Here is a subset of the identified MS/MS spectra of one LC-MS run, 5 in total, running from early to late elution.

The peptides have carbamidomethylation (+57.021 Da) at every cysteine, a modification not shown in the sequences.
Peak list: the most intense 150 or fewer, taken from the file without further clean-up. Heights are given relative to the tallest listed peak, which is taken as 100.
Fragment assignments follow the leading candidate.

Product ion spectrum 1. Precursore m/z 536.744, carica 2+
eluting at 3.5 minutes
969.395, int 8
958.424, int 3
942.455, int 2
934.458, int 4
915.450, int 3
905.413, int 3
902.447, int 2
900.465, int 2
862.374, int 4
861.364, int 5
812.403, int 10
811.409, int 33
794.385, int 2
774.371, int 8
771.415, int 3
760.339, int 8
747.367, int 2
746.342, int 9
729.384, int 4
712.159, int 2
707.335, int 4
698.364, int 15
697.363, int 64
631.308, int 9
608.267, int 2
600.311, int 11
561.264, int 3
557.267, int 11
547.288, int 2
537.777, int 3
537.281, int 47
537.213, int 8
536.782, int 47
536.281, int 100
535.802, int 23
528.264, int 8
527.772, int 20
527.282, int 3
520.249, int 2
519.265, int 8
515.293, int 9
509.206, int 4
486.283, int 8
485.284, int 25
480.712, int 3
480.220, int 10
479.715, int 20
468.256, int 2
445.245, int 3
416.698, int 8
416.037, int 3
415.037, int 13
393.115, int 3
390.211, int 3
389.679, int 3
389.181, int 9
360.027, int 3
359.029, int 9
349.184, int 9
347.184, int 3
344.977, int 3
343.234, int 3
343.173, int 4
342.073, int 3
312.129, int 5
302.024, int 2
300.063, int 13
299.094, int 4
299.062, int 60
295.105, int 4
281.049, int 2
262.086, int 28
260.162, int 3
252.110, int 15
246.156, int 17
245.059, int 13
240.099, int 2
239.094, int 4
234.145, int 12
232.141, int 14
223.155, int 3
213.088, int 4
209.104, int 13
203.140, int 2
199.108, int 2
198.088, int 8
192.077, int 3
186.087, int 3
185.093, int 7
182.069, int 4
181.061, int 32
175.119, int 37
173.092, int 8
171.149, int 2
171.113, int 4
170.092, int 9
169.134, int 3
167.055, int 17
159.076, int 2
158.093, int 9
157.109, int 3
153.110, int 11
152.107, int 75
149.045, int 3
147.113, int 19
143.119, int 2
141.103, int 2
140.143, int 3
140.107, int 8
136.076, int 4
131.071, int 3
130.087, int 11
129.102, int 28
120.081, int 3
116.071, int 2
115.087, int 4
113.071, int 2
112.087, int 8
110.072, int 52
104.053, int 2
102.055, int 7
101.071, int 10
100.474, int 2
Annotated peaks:
y(1) 175.119
y(2) 232.141
y(4) 485.284
y(5) 600.311
y(6) 697.363
y(6)++ 349.184
y(7) 811.409
b(2) 262.086
y(1)-H2O 157.109
y(1)-NH3 158.093
y(4)-NH3 468.256
y(7)-NH3 794.385
b(2)-CH4SO 198.088
b(2)-NH3 245.059
b(3)-CH4SO 312.129
M immonium 104.053
R-NH3 immonium 112.087
y(4) 13C 486.283
y(6) 13C 698.364
Best hit: NM[+15.9949]NPDGK[+68.0262]GR 0.99
Theoretical neutral mass: 1071.4767 Da
Backbone bonds with an ion: 6 of 8
Source protein: Large ribosomal subunit assembly factor BipA (bipA, P0A3B3)
Location: 428-436
Order taken from the database: N1-M2, G6-K7

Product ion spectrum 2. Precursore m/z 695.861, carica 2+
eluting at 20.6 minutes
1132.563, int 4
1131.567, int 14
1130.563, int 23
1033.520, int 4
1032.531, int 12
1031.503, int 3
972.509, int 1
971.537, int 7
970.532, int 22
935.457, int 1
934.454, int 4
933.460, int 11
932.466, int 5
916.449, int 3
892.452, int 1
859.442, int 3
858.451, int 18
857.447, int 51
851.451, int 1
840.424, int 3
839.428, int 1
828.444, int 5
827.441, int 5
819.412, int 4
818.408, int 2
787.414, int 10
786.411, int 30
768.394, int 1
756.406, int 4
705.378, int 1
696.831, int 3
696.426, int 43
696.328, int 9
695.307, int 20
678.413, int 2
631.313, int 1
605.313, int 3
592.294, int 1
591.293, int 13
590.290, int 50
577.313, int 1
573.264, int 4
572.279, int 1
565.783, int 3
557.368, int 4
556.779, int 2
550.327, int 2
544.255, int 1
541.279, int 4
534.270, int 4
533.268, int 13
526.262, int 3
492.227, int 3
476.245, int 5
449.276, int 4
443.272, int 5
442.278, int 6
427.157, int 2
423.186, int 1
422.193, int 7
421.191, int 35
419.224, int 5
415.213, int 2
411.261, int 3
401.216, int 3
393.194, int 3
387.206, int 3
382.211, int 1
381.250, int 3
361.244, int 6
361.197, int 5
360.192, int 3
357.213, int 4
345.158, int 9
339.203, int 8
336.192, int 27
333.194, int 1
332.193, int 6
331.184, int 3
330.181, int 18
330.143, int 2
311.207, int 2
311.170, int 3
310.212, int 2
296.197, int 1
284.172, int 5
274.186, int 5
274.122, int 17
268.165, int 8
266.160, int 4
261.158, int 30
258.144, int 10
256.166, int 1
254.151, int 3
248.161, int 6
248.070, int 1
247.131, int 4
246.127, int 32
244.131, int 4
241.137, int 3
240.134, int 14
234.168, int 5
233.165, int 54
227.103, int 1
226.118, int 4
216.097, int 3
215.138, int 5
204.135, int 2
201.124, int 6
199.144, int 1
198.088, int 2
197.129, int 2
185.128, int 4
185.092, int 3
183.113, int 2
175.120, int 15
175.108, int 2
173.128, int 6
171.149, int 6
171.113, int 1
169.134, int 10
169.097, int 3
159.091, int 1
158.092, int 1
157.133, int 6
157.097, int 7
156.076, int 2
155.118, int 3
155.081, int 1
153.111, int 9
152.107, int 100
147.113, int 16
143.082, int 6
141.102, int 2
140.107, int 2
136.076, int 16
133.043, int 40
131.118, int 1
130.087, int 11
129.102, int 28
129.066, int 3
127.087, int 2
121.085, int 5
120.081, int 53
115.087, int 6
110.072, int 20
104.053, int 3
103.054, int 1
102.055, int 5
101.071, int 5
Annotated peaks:
y(1) 147.113
y(3) 332.193
y(4) 419.224
y(5) 476.245
y(6) 533.268
y(7) 590.290
y(8) 786.411
y(9) 857.447
y(10) 970.532
b(2) 261.158
b(3) 421.191
b(5) 605.313
b(6)++ 401.216
b(11) 1130.563
b(11)++ 565.783
y(1)-H2O 129.102
y(1)-NH3 130.087
y(2)-NH3 244.131
y(7)-H2O 572.279
y(7)-NH3 573.264
y(8)-H2O 768.394
y(9)-NH3 840.424
b(11)-H2O++ 556.779
a(2) 233.165
a(3) 393.194
a(5) 577.313
internal IA-CO 157.133
internal IA 185.128
internal GSA-H2O 198.088
internal GSA 216.097
internal LC-CO 246.127
internal K[+68.0262]G 254.151
internal AK[+68.0262] 268.165
internal LC 274.122
internal K[+68.0262]GG 311.170
internal GSAN 330.143
internal CIA 345.158
internal IAK[+68.0262] 381.250
internal AK[+68.0262]GG 382.211
internal LCI 387.206
internal CIAK[+68.0262] 541.279
F immonium 120.081
C(cam) immonium 133.043
F immonium 13C 121.085
a(2) 13C 234.168
internal LC-CO 13C 247.131
y(3) 13C 333.194
b(3) 13C 422.193
y(6) 13C 534.270
y(7) 13C 591.293
y(7) 13C2 592.294
y(8) 13C 787.414
y(9) 13C 858.451
y(10) 13C 971.537
b(11) 13C 1131.567
b(11) 13C2 1132.563
Best hit: FLCIAK[+68.0262]GGGSANK 0.99
Theoretical neutral mass: 1389.7075 Da
Backbone bonds with an ion: 11 of 12
Source protein: Fumarate hydratase class I, aerobic (fumA, Q8X4P8)
Location: 180-192
Order taken from the database: F1-L2

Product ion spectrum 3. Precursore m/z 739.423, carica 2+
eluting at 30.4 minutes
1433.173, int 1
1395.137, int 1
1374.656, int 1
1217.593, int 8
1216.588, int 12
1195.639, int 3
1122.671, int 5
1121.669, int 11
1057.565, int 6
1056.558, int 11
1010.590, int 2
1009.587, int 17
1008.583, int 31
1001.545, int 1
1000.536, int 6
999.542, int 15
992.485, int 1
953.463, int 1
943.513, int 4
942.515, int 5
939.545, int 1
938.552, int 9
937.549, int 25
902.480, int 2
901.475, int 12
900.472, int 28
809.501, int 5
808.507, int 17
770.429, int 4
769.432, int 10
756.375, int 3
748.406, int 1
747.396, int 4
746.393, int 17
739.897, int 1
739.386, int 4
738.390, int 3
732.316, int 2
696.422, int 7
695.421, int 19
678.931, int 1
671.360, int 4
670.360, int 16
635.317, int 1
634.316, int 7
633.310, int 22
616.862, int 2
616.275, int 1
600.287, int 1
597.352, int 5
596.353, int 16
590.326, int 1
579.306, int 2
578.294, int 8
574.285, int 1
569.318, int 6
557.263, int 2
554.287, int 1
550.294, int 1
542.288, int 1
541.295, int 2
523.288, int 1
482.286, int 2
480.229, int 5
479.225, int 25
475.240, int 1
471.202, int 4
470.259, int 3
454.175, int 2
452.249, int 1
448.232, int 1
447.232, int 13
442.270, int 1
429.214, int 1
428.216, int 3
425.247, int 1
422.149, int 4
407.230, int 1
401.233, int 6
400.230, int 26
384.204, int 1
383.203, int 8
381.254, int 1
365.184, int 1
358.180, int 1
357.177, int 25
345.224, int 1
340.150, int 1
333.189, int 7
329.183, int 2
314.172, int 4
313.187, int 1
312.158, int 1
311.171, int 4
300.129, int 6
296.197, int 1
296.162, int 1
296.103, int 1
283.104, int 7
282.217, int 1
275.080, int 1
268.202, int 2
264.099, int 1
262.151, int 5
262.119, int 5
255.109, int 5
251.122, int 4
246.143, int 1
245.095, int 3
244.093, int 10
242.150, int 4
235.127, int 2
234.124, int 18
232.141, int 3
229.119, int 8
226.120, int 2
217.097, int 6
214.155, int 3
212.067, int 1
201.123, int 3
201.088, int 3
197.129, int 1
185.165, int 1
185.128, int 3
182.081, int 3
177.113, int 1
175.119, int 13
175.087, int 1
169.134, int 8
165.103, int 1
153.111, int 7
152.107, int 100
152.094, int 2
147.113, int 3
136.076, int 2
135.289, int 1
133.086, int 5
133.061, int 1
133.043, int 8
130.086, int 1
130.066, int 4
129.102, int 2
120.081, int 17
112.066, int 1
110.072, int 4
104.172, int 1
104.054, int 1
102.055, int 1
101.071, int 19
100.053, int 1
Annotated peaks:
y(1) 175.119
y(3) 400.230
y(4) 596.353
y(5) 695.421
y(6) 808.507
y(7) 937.549
y(8) 1008.583
y(9) 1121.669
b(2) 229.119
b(3) 357.177
b(4) 470.259
b(5) 541.295
y(3)-NH3 383.203
b(3)-NH3 340.150
b(4)-H2O 452.249
b(5)-H2O 523.288
a(2) 201.123
a(3) 329.183
a(4) 442.270
internal LAE-H2O 296.162
internal QLA 313.187
internal LAE 314.172
internal DQLA 428.216
Q immonium 101.071
E immonium 102.055
b(3) 13C 358.180
y(3)-NH3 13C 384.204
y(3) 13C 401.233
y(4) 13C 597.352
y(5) 13C 696.422
y(7) 13C 938.552
y(8) 13C 1009.587
y(8) 13C2 1010.590
y(9) 13C 1122.671
Best hit: LDQLAEIVK[+68.0262]PQR 0.99
Theoretical neutral mass: 1476.8300 Da
Backbone bonds with an ion: 9 of 11
Source protein: Ribosome-binding ATPase YchF (ychF, P0ABU3)
Location: 51-62
Order taken from the database: L1-D2, P10-Q11

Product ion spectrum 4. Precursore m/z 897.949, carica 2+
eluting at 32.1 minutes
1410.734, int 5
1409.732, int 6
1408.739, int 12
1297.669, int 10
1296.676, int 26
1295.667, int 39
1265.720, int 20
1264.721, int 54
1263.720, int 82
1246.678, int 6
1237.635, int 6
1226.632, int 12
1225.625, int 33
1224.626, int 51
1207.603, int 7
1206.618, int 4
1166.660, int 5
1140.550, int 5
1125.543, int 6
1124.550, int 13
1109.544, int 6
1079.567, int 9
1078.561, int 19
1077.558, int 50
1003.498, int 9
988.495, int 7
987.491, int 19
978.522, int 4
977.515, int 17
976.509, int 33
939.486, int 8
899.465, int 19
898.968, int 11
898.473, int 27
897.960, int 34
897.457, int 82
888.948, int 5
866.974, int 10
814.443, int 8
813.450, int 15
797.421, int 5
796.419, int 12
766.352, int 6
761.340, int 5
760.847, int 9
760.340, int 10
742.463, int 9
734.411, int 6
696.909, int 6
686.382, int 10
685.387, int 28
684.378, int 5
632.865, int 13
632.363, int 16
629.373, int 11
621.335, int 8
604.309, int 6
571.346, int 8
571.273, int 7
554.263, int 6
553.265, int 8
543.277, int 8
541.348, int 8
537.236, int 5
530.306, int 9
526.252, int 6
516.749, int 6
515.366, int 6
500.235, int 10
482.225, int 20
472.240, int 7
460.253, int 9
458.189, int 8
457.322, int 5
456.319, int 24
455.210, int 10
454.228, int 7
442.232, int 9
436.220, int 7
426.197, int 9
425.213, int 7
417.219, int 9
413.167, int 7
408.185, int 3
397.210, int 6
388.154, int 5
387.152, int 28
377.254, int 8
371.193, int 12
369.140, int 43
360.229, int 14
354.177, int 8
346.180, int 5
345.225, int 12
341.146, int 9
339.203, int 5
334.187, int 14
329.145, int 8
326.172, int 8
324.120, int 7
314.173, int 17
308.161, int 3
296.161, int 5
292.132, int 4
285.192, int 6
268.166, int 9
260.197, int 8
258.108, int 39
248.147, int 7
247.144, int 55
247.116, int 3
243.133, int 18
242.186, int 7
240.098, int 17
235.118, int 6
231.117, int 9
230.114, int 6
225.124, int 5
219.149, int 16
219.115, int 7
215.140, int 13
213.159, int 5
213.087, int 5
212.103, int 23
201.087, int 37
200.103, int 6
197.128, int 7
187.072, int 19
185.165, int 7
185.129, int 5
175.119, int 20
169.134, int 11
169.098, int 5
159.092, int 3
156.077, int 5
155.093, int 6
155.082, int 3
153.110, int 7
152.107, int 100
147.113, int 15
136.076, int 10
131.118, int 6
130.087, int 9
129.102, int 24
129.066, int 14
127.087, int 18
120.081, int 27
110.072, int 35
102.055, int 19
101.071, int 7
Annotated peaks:
y(1) 147.113
y(2) 260.197
y(3) 456.319
y(4) 571.346
y(5) 685.387
y(6) 813.450
y(7) 976.509
y(8) 1077.558
y(9) 1224.626
y(10) 1295.667
y(11) 1408.739
b(2) 187.072
b(3) 258.108
b(4) 387.152
b(5) 500.235
b(6) 571.273
y(1)-H2O 129.102
y(1)-NH3 130.087
y(2)-H2O 242.186
y(6)-NH3 796.419
y(9)-H2O 1206.618
y(9)-NH3 1207.603
y(9)-NH3++ 604.309
b(3)-H2O 240.098
b(4)-H2O 369.140
b(5)-H2O 482.225
b(6)-H2O 553.265
a(1) 102.055
a(3) 230.114
a(5) 472.240
a(6) 543.277
prec-H2O++ 888.948
internal AEL-H2O 296.161
internal AEL 314.173
internal GAEL 371.193
internal NDK[+68.0262] 426.197
Q immonium 101.071
F immonium 120.081
Y immonium 136.076
b(4) 13C 388.154
y(3) 13C 457.322
y(6)-NH3 13C 797.421
y(7) 13C 977.515
y(7) 13C2 978.522
y(8) 13C 1078.561
y(8) 13C2 1079.567
y(9) 13C 1225.625
y(9) 13C2 1226.632
y(10) 13C 1296.676
y(10) 13C2 1297.669
y(11) 13C 1409.732
y(11) 13C2 1410.734
Best hit: EGAELAFTYQNDK[+68.0262]LK 0.99
Theoretical neutral mass: 1793.8836 Da
Backbone bonds with an ion: 13 of 14
Source protein: Enoyl-[acyl-carrier-protein] reductase [NADH] FabI (fabI, P0AEK5)
Location: 31-45
Order taken from the database: E1-G2

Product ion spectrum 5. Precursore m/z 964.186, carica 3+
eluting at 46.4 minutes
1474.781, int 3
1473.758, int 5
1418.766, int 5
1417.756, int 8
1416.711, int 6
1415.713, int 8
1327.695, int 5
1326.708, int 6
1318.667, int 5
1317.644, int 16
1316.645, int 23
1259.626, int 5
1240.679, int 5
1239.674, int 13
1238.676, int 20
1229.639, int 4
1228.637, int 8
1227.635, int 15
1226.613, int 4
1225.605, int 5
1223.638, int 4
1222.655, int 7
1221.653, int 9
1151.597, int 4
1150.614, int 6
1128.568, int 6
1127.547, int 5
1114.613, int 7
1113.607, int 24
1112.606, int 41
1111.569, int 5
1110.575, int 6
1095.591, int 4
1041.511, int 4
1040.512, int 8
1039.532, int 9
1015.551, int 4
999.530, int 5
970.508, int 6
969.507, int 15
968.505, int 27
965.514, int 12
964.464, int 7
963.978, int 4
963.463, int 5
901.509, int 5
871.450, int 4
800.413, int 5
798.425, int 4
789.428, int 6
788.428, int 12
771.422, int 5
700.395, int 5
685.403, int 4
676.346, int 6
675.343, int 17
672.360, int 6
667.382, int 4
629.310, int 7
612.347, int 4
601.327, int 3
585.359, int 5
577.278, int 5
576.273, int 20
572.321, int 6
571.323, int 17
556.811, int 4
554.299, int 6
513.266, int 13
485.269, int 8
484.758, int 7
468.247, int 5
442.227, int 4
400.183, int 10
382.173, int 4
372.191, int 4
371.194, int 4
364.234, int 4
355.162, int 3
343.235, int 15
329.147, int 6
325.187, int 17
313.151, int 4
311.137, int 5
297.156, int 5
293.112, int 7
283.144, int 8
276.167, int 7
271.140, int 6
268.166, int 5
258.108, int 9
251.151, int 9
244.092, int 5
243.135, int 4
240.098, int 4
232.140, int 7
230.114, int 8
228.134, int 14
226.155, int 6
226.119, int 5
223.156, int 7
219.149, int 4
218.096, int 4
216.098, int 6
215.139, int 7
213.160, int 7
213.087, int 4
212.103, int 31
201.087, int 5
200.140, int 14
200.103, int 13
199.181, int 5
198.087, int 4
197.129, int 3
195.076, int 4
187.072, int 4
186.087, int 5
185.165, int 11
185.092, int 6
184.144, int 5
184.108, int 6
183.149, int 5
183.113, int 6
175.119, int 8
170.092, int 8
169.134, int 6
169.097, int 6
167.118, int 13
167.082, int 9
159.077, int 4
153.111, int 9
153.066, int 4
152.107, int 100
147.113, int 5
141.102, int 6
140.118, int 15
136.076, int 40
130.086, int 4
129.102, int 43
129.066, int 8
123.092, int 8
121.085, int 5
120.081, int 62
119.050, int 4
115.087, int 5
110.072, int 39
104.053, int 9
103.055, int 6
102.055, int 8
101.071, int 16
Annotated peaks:
y(1) 175.119
y(2) 276.167
y(5) 576.273
y(6) 675.343
y(7) 788.428
y(8) 901.509
y(9) 1015.551
y(10) 1112.606
y(10)++ 556.811
y(11) 1227.635
y(12) 1326.708
y(13) 1473.758
y(17)++ 999.530
b(2) 213.160
b(10) 1150.614
b(11) 1221.653
b(12) 1417.756
y(10)-NH3 1095.591
a(2) 185.165
internal VGN 271.140
internal EQA-H2O 311.137
internal PNL 325.187
internal EQA 329.147
internal ILH 364.234
internal VGNE 400.183
Q immonium 101.071
E immonium 102.055
H immonium 110.072
F immonium 120.081
F immonium 13C 121.085
y(5) 13C 577.278
y(6) 13C 676.346
y(7) 13C 789.428
y(10) 13C 1113.607
y(10) 13C2 1114.613
b(11) 13C 1222.655
y(11) 13C 1228.637
y(11) 13C2 1229.639
b(12) 13C 1418.766
Best hit: VLETILHSEQAK[+68.0262]FVDPNLLVGNETR 0.99
Theoretical neutral mass: 2889.5236 Da
Backbone bonds with an ion: 15 of 24
Source protein: Selenide, water dikinase (selD, P66794)
Location: 25-49
Order taken from the database: V1-L2, E3-S8, E9-Q10, G21-E23

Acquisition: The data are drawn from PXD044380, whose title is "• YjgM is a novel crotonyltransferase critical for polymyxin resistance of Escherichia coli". Species: Escherichia coli. The study asks whether lysine crotonylation occurs in Escherichia coli and how the crotonyltransferase YjgM affects polymyxin resistance through crotonylation of PmrA. Crotonylated peptides were enriched from whole-cell protein digests and analysed by LC-MS/MS. Only one wild-type run is deposited here. Whole-cell protein digested with trypsin; crotonyl-lysine peptides enriched with anti-crotonyl resin; nanoLC on a 15 cm C18 column with a 40 min gradient; NSI Q Exactive Plus MS/MS. Conditions of this sample: material: whole-cell protein; genotype: wild type; extract: crotonyl-lysine peptide enrichment. The protein sample was treated with trypsin for digestion. Which fragmentation method? HCD.